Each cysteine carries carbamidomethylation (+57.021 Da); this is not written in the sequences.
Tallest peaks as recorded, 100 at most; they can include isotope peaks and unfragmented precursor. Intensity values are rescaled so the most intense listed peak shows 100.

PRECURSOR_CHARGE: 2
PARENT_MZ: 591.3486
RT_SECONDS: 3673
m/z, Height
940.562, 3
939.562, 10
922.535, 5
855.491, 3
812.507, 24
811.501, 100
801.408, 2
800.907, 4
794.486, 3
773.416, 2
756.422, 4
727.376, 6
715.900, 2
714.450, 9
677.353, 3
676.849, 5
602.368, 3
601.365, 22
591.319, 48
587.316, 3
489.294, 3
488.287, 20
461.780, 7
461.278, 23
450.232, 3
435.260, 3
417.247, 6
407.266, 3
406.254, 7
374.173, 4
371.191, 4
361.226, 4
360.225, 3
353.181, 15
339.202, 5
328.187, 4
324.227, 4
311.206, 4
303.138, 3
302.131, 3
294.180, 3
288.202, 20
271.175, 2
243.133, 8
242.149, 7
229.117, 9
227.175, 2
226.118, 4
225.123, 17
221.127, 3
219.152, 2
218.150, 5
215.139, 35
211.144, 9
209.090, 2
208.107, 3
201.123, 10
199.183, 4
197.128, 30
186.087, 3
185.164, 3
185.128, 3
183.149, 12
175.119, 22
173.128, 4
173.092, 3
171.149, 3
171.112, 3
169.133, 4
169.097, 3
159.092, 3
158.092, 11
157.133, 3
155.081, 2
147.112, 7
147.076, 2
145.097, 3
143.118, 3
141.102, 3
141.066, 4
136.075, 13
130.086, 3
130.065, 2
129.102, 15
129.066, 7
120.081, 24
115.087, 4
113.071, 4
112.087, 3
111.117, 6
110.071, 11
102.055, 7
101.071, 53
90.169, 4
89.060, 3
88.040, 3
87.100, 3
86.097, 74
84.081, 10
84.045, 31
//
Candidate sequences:
* EIQPLLAELR, firm
Monoisotopic mass: 1180.6816 Da
Explained intensity: 63%
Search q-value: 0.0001
Neutral mass: 1180.683 Da
Fragment ions: 84.045 Imm-E-H2O, 86.097 Imm-L/I, 87.100 Imm-L/I 13C, 101.071 Imm-Q, 102.055 a1, 112.087 Imm-R-NH3, 157.133 int LA-CO, 158.092 y1-NH3, 175.119 y1, 183.149 int PL-CO, 185.128 int LA, 211.144 int PL, 215.139 a2, 225.123 b2-H2O, 226.118 int QP, 227.175 int LL, 242.149 int IQ, 243.133 b2, 271.175 y2-NH3, 288.202 y2, 324.227 int PLL, 339.202 int IQP, 353.181 b3-H2O, 371.191 b3, 406.254 y7²⁺, 417.247 y3, 450.232 b4-H2O, 461.278 y8-H2O²⁺, 461.780 y8-H2O²⁺ 13C, 488.287 y4, 489.294 y4 13C, 601.365 y5, 602.368 y5 13C, 714.450 y6, 811.501 y7, 812.507 y7 13C, 922.535 y8-NH3, 939.562 y8, 940.562 y8 13C

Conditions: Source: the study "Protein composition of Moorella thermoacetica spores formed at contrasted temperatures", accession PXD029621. The sample comes from Moorella thermoacetica ATCC 39073. Experimental condition: strain: ATCC 39073; material: spores; treatment: sporulation at 55 °C; medium: meat liver agar; extract: total spore protein extract. Digestion protease: trypsin. Recorded with HCD fragmentation (instrument: Exactive Plus).